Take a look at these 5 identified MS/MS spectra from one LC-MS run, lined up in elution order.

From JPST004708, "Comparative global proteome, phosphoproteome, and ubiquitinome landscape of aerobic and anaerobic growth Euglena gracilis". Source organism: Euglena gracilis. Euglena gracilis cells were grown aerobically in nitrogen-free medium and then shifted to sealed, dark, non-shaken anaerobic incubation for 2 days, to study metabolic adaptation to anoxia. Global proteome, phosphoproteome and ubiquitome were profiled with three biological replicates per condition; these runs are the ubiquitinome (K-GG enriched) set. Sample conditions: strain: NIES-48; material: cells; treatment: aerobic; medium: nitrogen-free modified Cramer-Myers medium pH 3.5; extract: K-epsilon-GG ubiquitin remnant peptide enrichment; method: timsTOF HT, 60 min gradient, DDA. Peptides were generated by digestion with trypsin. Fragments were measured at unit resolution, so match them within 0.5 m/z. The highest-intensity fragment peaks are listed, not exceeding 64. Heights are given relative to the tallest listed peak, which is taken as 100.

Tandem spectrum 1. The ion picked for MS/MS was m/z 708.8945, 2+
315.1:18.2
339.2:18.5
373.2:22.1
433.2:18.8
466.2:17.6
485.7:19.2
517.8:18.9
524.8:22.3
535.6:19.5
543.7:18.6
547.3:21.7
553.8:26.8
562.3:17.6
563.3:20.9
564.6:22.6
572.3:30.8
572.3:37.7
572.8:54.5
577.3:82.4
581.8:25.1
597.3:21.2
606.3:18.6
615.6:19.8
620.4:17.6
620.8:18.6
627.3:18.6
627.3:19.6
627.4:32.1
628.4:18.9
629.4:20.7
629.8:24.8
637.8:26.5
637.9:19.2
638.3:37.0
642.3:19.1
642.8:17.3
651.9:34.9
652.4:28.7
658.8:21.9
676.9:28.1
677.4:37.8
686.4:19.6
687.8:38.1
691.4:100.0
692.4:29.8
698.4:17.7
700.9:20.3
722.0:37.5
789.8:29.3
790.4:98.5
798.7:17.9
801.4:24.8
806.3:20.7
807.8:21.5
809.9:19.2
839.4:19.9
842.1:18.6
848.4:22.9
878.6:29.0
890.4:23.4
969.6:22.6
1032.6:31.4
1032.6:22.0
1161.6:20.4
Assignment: AAIEK[+114.0429]VNGM[+15.9949]LLK
Chance of being right: 0.99
Other contenders: nothing close
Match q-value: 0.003; Neutral mass: 1415.774 Da; Residues the ladder does not order: G8-M9, L10-K12
Peak annotations:
315.1:18.2 = unassigned
339.2:18.5 = unassigned
373.2:22.1 = y3
433.2:18.8 = unassigned
466.2:17.6 = unassigned
485.7:19.2 = unassigned
517.8:18.9 = unassigned
524.8:22.3 = unassigned
535.6:19.5 = unassigned
543.7:18.6 = unassigned
547.3:21.7 = unassigned
553.8:26.8 = unassigned
562.3:17.6 = unassigned
563.3:20.9 = unassigned
564.6:22.6 = unassigned
572.3:30.8 = unassigned
572.3:37.7 = unassigned
572.8:54.5 = unassigned
577.3:82.4 = y5
581.8:25.1 = unassigned
597.3:21.2 = unassigned
606.3:18.6 = unassigned
615.6:19.8 = unassigned
620.4:17.6 = unassigned
620.8:18.6 = unassigned
627.3:18.6 = unassigned
627.3:19.6 = unassigned
627.4:32.1 = b5
628.4:18.9 = unassigned
629.4:20.7 = unassigned
629.8:24.8 = unassigned
637.8:26.5 = unassigned
637.9:19.2 = unassigned
638.3:37.0 = y10²⁺
642.3:19.1 = unassigned
642.8:17.3 = unassigned
651.9:34.9 = unassigned
652.4:28.7 = unassigned
658.8:21.9 = unassigned
676.9:28.1 = unassigned
677.4:37.8 = unassigned
686.4:19.6 = unassigned
687.8:38.1 = unassigned
691.4:100.0 = y6
692.4:29.8 = y6+i
698.4:17.7 = unassigned
700.9:20.3 = unassigned
722.0:37.5 = unassigned
789.8:29.3 = unassigned
790.4:98.5 = y7
798.7:17.9 = unassigned
801.4:24.8 = unassigned
806.3:20.7 = unassigned
807.8:21.5 = unassigned
809.9:19.2 = unassigned
839.4:19.9 = unassigned
842.1:18.6 = unassigned
848.4:22.9 = unassigned
878.6:29.0 = unassigned
890.4:23.4 = unassigned
969.6:22.6 = unassigned
1032.6:31.4 = y8
1032.6:22.0 = unassigned
1161.6:20.4 = y9

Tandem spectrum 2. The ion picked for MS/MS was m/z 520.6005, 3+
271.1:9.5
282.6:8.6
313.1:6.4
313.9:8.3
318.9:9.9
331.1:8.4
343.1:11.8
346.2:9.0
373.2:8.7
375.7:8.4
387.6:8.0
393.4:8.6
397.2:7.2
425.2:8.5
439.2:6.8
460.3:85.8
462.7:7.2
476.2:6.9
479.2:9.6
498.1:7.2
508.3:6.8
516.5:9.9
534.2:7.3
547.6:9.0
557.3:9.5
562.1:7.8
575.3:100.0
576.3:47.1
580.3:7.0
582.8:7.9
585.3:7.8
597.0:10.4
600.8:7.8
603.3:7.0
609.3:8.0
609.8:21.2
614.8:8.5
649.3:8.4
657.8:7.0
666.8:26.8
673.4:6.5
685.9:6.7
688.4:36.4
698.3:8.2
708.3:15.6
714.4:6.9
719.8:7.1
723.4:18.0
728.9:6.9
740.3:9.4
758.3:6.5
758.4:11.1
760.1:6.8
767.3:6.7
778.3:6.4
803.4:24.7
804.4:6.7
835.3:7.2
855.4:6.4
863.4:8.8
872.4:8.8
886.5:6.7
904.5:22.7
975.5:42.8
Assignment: NIDK[+114.0429]ATDLDSVVR
Chance of being right: 0.99
Other contenders: nothing close
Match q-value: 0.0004; Protein match: glutamate--tRNA ligase (A0A1L3A3A3); Neutral mass: 1558.780 Da; Residues the ladder does not order: V11-R13
Peak annotations:
271.1:9.5 = unassigned
282.6:8.6 = unassigned
313.1:6.4 = unassigned
313.9:8.3 = unassigned
318.9:9.9 = unassigned
331.1:8.4 = unassigned
343.1:11.8 = b3
346.2:9.0 = unassigned
373.2:8.7 = y3
375.7:8.4 = unassigned
387.6:8.0 = unassigned
393.4:8.6 = unassigned
397.2:7.2 = unassigned
425.2:8.5 = unassigned
439.2:6.8 = unassigned
460.3:85.8 = y4
462.7:7.2 = unassigned
476.2:6.9 = unassigned
479.2:9.6 = y9-H2O²⁺
498.1:7.2 = unassigned
508.3:6.8 = unassigned
516.5:9.9 = unassigned
534.2:7.3 = unassigned
547.6:9.0 = unassigned
557.3:9.5 = y5-H2O or a4
562.1:7.8 = unassigned
575.3:100.0 = y5
576.3:47.1 = y5+i
580.3:7.0 = unassigned
582.8:7.9 = unassigned
585.3:7.8 = b4
597.0:10.4 = unassigned
600.8:7.8 = unassigned
603.3:7.0 = unassigned
609.3:8.0 = unassigned
609.8:21.2 = y10²⁺
614.8:8.5 = unassigned
649.3:8.4 = unassigned
657.8:7.0 = unassigned
666.8:26.8 = y11²⁺
673.4:6.5 = unassigned
685.9:6.7 = unassigned
688.4:36.4 = y6
698.3:8.2 = unassigned
708.3:15.6 = unassigned
714.4:6.9 = unassigned
719.8:7.1 = unassigned
723.4:18.0 = y12²⁺
728.9:6.9 = unassigned
740.3:9.4 = unassigned
758.3:6.5 = unassigned
758.4:11.1 = unassigned
760.1:6.8 = unassigned
767.3:6.7 = unassigned
778.3:6.4 = unassigned
803.4:24.7 = y7
804.4:6.7 = y7+i
835.3:7.2 = unassigned
855.4:6.4 = b7-NH3
863.4:8.8 = unassigned
872.4:8.8 = b7
886.5:6.7 = y8-H2O
904.5:22.7 = y8
975.5:42.8 = y9

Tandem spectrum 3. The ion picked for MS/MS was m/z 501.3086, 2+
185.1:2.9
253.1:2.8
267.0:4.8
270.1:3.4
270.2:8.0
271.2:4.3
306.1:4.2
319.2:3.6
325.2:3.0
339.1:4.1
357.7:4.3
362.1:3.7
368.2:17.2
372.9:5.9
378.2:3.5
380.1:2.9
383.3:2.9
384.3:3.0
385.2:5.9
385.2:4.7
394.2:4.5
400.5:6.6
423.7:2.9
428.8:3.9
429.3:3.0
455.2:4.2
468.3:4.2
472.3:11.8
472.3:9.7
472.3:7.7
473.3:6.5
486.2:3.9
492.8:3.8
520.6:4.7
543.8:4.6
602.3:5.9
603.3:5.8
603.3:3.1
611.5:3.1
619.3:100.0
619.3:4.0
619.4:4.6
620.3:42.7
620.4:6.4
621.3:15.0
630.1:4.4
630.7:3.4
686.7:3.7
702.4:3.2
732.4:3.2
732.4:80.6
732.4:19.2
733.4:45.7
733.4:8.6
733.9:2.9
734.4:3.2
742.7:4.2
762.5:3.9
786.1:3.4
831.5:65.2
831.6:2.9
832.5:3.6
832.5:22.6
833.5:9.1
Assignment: AVVIFSPLR
Chance of being right: 0.99
Other contenders: nothing close
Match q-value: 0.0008; Protein match: 40S ribosomal protein S7 (A0A7L5NT10); Neutral mass: 1000.603 Da; Residues the ladder does not order: A1-V2, P7-R9
Peak annotations:
185.1:2.9 = unassigned
253.1:2.8 = unassigned
267.0:4.8 = unassigned
270.1:3.4 = unassigned
270.2:8.0 = b3
271.2:4.3 = unassigned
306.1:4.2 = unassigned
319.2:3.6 = unassigned
325.2:3.0 = unassigned
339.1:4.1 = unassigned
357.7:4.3 = unassigned
362.1:3.7 = unassigned
368.2:17.2 = y3-NH3
372.9:5.9 = unassigned
378.2:3.5 = unassigned
380.1:2.9 = unassigned
383.3:2.9 = b4
384.3:3.0 = unassigned
385.2:5.9 = y3
385.2:4.7 = unassigned
394.2:4.5 = unassigned
400.5:6.6 = unassigned
423.7:2.9 = unassigned
428.8:3.9 = unassigned
429.3:3.0 = unassigned
455.2:4.2 = y4-NH3
468.3:4.2 = unassigned
472.3:11.8 = y4
472.3:9.7 = unassigned
472.3:7.7 = unassigned
473.3:6.5 = unassigned
486.2:3.9 = unassigned
492.8:3.8 = unassigned
520.6:4.7 = unassigned
543.8:4.6 = unassigned
602.3:5.9 = y5-NH3
603.3:5.8 = unassigned
603.3:3.1 = unassigned
611.5:3.1 = unassigned
619.3:100.0 = y5
619.3:4.0 = unassigned
619.4:4.6 = unassigned
620.3:42.7 = unassigned
620.4:6.4 = unassigned
621.3:15.0 = unassigned
630.1:4.4 = unassigned
630.7:3.4 = unassigned
686.7:3.7 = unassigned
702.4:3.2 = unassigned
732.4:3.2 = unassigned
732.4:80.6 = y6
732.4:19.2 = unassigned
733.4:45.7 = unassigned
733.4:8.6 = unassigned
733.9:2.9 = unassigned
734.4:3.2 = unassigned
742.7:4.2 = unassigned
762.5:3.9 = unassigned
786.1:3.4 = unassigned
831.5:65.2 = y7
831.6:2.9 = unassigned
832.5:3.6 = unassigned
832.5:22.6 = unassigned
833.5:9.1 = unassigned

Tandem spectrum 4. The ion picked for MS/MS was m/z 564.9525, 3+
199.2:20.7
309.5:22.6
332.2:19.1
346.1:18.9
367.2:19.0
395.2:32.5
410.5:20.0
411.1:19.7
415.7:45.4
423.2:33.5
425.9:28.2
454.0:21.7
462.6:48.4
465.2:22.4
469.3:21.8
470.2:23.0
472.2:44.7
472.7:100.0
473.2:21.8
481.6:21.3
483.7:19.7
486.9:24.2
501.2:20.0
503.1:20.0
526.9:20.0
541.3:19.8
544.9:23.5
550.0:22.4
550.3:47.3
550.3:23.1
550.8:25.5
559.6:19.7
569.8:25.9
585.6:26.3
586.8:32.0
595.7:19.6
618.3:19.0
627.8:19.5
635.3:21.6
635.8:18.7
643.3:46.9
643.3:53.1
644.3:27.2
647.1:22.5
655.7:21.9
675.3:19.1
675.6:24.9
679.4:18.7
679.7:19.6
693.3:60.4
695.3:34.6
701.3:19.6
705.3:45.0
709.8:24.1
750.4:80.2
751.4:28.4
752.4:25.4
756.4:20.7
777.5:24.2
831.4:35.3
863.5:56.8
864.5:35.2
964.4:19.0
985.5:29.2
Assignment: DGIHVLDLHMTWQK
Chance of being right: 0.99
Other contenders: nothing close
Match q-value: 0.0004; Protein match: Small ribosomal subunit protein uS2 (A0A7L5NSZ5); Neutral mass: 1691.836 Da; Residues the ladder does not order: D1-H4, M10-W12, Q13-K14
Peak annotations:
199.2:20.7 = unassigned
309.5:22.6 = unassigned
332.2:19.1 = unassigned
346.1:18.9 = unassigned
367.2:19.0 = unassigned
395.2:32.5 = unassigned
410.5:20.0 = unassigned
411.1:19.7 = unassigned
415.7:45.4 = y6²⁺
423.2:33.5 = b4
425.9:28.2 = unassigned
454.0:21.7 = unassigned
462.6:48.4 = unassigned
465.2:22.4 = unassigned
469.3:21.8 = unassigned
470.2:23.0 = unassigned
472.2:44.7 = unassigned
472.7:100.0 = y7²⁺
473.2:21.8 = unassigned
481.6:21.3 = unassigned
483.7:19.7 = unassigned
486.9:24.2 = unassigned
501.2:20.0 = unassigned
503.1:20.0 = unassigned
526.9:20.0 = unassigned
541.3:19.8 = unassigned
544.9:23.5 = unassigned
550.0:22.4 = unassigned
550.3:47.3 = unassigned
550.3:23.1 = unassigned
550.8:25.5 = unassigned
559.6:19.7 = unassigned
569.8:25.9 = unassigned
585.6:26.3 = unassigned
586.8:32.0 = y9²⁺
595.7:19.6 = unassigned
618.3:19.0 = unassigned
627.8:19.5 = unassigned
635.3:21.6 = b6
635.8:18.7 = y10²⁺
643.3:46.9 = unassigned
643.3:53.1 = unassigned
644.3:27.2 = unassigned
647.1:22.5 = unassigned
655.7:21.9 = unassigned
675.3:19.1 = y5-H2O
675.6:24.9 = unassigned
679.4:18.7 = unassigned
679.7:19.6 = unassigned
693.3:60.4 = y5
695.3:34.6 = unassigned
701.3:19.6 = unassigned
705.3:45.0 = unassigned
709.8:24.1 = b12²⁺
750.4:80.2 = b7
751.4:28.4 = b7+i
752.4:25.4 = unassigned
756.4:20.7 = unassigned
777.5:24.2 = unassigned
831.4:35.3 = unassigned
863.5:56.8 = b8
864.5:35.2 = b8+i
964.4:19.0 = unassigned
985.5:29.2 = unassigned

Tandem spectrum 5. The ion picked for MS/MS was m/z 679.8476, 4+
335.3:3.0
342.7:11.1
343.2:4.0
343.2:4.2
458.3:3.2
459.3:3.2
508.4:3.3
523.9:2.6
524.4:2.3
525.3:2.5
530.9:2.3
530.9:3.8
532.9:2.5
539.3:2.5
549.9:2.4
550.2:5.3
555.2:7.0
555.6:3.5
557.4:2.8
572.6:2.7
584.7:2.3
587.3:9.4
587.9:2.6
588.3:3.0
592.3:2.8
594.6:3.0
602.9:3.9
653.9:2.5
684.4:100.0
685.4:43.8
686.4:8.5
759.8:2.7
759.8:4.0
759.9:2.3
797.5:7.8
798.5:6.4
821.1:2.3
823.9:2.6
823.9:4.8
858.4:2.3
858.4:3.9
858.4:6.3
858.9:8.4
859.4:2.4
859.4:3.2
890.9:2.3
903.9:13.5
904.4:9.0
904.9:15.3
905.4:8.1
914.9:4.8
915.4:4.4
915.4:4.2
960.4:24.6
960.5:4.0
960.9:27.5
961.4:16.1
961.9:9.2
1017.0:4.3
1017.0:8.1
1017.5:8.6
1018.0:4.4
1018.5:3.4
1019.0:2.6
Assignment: ASEVFHGRM[+15.9949]AM[+15.9949]LGVAGC[+57.0215]LIPELLGR
Chance of being right: 0.90
Other contenders: nothing close
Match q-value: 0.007; Neutral mass: 2715.361 Da; Residues the ladder does not order: A1-C17, L22-R25
Peak annotations:
335.3:3.0 = unassigned
342.7:11.1 = y6²⁺
343.2:4.0 = unassigned
343.2:4.2 = unassigned
458.3:3.2 = y4
459.3:3.2 = unassigned
508.4:3.3 = unassigned
523.9:2.6 = unassigned
524.4:2.3 = unassigned
525.3:2.5 = unassigned
530.9:2.3 = unassigned
530.9:3.8 = unassigned
532.9:2.5 = unassigned
539.3:2.5 = unassigned
549.9:2.4 = unassigned
550.2:5.3 = unassigned
555.2:7.0 = unassigned
555.6:3.5 = unassigned
557.4:2.8 = unassigned
572.6:2.7 = unassigned
584.7:2.3 = unassigned
587.3:9.4 = y5
587.9:2.6 = unassigned
588.3:3.0 = unassigned
592.3:2.8 = unassigned
594.6:3.0 = unassigned
602.9:3.9 = unassigned
653.9:2.5 = unassigned
684.4:100.0 = y6
685.4:43.8 = y6+i
686.4:8.5 = unassigned
759.8:2.7 = unassigned
759.8:4.0 = unassigned
759.9:2.3 = unassigned
797.5:7.8 = y7
798.5:6.4 = unassigned
821.1:2.3 = unassigned
823.9:2.6 = unassigned
823.9:4.8 = unassigned
858.4:2.3 = unassigned
858.4:3.9 = unassigned
858.4:6.3 = unassigned
858.9:8.4 = unassigned
859.4:2.4 = unassigned
859.4:3.2 = unassigned
890.9:2.3 = unassigned
903.9:13.5 = b17²⁺
904.4:9.0 = unassigned
904.9:15.3 = unassigned
905.4:8.1 = unassigned
914.9:4.8 = unassigned
915.4:4.4 = unassigned
915.4:4.2 = unassigned
960.4:24.6 = unassigned
960.5:4.0 = unassigned
960.9:27.5 = b18²⁺
961.4:16.1 = unassigned
961.9:9.2 = unassigned
1017.0:4.3 = unassigned
1017.0:8.1 = unassigned
1017.5:8.6 = b19²⁺
1018.0:4.4 = unassigned
1018.5:3.4 = unassigned
1019.0:2.6 = unassigned